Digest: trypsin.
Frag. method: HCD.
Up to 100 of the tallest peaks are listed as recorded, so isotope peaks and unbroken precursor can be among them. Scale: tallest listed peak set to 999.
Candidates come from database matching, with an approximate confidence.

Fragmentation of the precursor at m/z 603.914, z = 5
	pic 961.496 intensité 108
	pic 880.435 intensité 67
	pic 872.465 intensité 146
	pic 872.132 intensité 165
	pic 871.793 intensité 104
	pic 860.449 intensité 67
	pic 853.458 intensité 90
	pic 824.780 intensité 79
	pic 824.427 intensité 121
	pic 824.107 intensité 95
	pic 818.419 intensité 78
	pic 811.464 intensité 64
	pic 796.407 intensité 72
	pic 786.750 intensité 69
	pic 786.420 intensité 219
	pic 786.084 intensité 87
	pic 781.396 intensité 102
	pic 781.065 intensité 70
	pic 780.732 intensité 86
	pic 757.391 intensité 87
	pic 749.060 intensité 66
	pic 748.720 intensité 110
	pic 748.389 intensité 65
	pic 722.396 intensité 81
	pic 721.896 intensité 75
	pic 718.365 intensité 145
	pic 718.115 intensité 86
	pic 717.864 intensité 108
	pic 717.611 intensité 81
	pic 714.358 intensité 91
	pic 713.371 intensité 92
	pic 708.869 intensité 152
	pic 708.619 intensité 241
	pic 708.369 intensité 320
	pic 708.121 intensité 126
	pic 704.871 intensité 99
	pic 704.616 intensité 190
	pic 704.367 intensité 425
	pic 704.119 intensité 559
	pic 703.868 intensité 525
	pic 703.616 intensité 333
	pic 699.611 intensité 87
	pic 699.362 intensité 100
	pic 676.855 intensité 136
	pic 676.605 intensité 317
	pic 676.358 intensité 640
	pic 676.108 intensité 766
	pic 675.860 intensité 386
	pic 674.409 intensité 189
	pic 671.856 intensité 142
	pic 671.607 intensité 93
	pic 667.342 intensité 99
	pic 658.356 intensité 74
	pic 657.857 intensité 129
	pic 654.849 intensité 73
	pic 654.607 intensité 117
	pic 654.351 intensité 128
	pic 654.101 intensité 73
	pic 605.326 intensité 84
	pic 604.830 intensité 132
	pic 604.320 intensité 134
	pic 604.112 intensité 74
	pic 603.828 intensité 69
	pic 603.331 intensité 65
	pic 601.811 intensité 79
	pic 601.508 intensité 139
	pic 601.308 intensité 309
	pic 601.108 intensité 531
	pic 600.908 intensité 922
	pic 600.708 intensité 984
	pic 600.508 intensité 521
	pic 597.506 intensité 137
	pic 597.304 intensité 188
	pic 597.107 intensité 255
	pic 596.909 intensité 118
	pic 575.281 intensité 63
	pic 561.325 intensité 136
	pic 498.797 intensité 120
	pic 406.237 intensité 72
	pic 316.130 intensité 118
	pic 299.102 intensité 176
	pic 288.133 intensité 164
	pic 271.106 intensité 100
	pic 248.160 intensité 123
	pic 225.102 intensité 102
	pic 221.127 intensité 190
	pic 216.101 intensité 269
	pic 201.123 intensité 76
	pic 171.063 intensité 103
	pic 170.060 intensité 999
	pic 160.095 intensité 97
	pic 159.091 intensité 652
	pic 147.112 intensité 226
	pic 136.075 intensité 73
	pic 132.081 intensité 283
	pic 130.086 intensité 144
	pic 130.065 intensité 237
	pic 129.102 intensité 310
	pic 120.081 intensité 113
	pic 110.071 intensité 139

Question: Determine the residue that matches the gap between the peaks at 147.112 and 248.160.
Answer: The residue matching the gap of 101.048 is threonine (T), residue mass 101.048.

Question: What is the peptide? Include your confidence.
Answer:
* WESGSLLEREEKEKLFNEHIEALTK: confident, 99%

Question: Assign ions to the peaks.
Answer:
  110.071 immonium H
  120.081 immonium F
  129.102 y1-H2O
  130.086 y1-NH3
  147.112 y1
  159.091 immonium W
  160.095 immonium W 13C
  248.160 y2
  288.133 a2
  316.130 b2
  406.237 y7^2+
  561.325 y5
  600.508 prec-NH3^5+
  600.708 prec-NH3^5+ 13C
  600.908 prec-NH3^5+ 13C2
  601.108 prec-NH3^5+ 13C3
  601.308 y10^2+
  601.811 y10^2+ 13C
  657.857 y11^2+
  658.356 y11^2+ 13C
  674.409 y6
  721.896 y12^2+
  722.396 y12^2+ 13C
  748.389 y18^3+
  748.720 y18^3+ 13C
  749.060 y18^3+ 13C2
  786.084 y19^3+
  786.420 y13^2+
  811.464 y7
  871.793 y22^3+
  872.132 y22^3+ 13C
  872.465 y22^3+ 13C2

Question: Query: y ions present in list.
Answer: y1, y2, y5, y6, y7, y10, y11, y12, y13, y18, y19 and y22.

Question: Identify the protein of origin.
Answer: Transcription elongation regulator 1 (TCERG1, O14776), residues 931 to 955.